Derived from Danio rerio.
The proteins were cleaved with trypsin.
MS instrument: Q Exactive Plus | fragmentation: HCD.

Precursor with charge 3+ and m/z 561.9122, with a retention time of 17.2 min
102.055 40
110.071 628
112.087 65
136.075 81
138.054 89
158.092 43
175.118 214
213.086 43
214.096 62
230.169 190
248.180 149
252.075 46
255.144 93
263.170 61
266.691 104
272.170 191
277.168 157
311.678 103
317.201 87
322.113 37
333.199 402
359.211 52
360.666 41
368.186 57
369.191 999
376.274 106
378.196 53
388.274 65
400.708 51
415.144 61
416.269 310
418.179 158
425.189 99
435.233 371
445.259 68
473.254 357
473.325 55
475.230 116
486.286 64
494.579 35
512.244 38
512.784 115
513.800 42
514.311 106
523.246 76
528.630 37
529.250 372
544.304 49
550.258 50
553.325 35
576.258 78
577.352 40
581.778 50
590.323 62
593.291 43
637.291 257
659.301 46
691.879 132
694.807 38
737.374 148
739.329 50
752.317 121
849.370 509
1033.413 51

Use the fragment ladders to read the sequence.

For the precursor at m/z 561.9122 in charge state 3+, the neutral mass is 1682.715 Da.

y ladder as read from the C-terminus, with water plus a proton (19.018) as the base:
y1 175.118: +156.100 = R
y2 272.170: +97.052 = P
y3 435.233: +163.063 = Y
y4 550.258: +115.025 = D
y5 637.291: +87.033 = S
y6 752.317: +115.026 = D
y7 849.370: +97.053 = P
MH+ exceeds the last y ion by 834.35, corresponding to an unassigned stretch

b fragments, read from the N-terminus, starting with one proton (1.007):
b1 317.201: +316.194 = S with the terminal +229.16
b2 416.269: +99.068 = V
b3 553.325: +137.056 = H

From b 553.325, y 849.370 and the neutral mass: 282.03 = an unassigned stretch

Reading, N- to C-terminus: (+229.16)-SVH[gap 282.03]PDSDYPR (unresolved stretches are given as masses).

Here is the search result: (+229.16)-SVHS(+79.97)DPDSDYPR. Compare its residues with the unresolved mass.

282.03 Da is S(+79.97)D, whose residues add up to 282.025.
Total: 1682.714 Da calculated, 1682.715 Da from the precursor.

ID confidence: 0.99
Fragment assignments:
* 175.12 = y1
* 272.17 = y2
* 435.23 = y3
* 550.26 = y4
* 637.29 = y5
* 752.32 = y6
* 849.37 = y7
* 425.19 = y7^2+
* 317.20 = b1
* 416.27 = b2
* 553.33 = b3
* 277.17 = b3^2+
* 360.67 = b4^2+
* 418.18 = b5^2+
* 158.09 = y1-17
* 255.14 = y2-17
* 1033.41 = y9-98
* 311.68 = b4-98^2+
* 737.37 = b5-98
* 369.19 = b5-98^2+
* 475.23 = b7-98^2+
* 576.26 = b9-98^2+
* 388.27 = a2
* 529.25 = parent-98^3+
* 213.09 = DP internal
* 415.14 = DPDS internal
* 110.07 = imm H
* 112.09 = imm R-17
* 136.08 = imm Y
* 230.17 = tag ion